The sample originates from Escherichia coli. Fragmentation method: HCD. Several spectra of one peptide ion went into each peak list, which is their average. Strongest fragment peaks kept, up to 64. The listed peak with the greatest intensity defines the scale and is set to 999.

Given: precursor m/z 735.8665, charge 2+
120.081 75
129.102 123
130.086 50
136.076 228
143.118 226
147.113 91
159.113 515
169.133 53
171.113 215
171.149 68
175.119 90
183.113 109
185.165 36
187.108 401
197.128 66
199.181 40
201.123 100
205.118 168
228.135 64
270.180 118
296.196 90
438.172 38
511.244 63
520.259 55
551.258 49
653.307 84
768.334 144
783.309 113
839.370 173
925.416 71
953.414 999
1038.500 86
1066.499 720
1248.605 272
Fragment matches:
205.118	y2
171.113	b2
270.180	b3
653.307	b6
768.334	b7
839.370	b8
953.414	b9
1066.499	b10
187.108	y2-H2O
1248.605	b12-H2O
143.118	a2
925.416	a9
1038.500	a10
183.113	int(IS-H2O)
201.123	int(IS)
228.135	int(NI)
438.172	int(HDAN)
Peptide call: AVVMDHDANIISVS, probability 99%
PTMs: none; Bond coverage: 8 of 13; Protein: Glycerol kinase (glpK, P0A6F3); Residues: 19-32